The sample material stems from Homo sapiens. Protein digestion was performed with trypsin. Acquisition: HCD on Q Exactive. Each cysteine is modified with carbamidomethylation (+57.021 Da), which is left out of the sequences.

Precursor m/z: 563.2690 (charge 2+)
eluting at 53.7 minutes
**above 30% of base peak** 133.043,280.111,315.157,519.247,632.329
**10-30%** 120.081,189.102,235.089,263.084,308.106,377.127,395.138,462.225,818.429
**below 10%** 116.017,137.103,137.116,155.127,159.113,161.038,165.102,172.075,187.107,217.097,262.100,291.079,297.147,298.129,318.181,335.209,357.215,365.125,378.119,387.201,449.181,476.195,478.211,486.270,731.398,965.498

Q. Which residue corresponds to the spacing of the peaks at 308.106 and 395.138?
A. Between the peaks lies a gap of 87.032, matching serine (S), for which the residue mass is 87.032.

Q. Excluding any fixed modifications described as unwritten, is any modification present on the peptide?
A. Yes. On the peptide: a heavy SILAC label on K9.

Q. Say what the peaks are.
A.
y1	155.127
y2	315.157
y3	462.225
y4	519.247
y5	632.329
y6	731.398
y7	818.429
y8	965.498
b2	308.106
b3	395.138
y1-H2O	137.116
y2-H2O	297.147
y2-NH3	298.129
b3-H2O	377.127
b4-H2O	476.195
a1	133.043
a2	280.111
internal SV-CO	159.113
internal SV	187.107
internal LGF	318.181
internal SVLG	357.215
internal GFC	365.125
internal LGFC	478.211
imm F	120.081

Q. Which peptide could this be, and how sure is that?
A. CFSVLGFCK[Label:13C(6)15N(2)] (prob. 99%)

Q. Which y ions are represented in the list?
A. y1, y2, y3, y4, y5, y6, y7 and y8.

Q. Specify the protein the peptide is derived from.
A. X-ray repair cross-complementing protein 5 (XRCC5, P13010), residues 339 to 347.

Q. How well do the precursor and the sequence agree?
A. Error in ppm: -0.3 (calculated m/z 563.2692).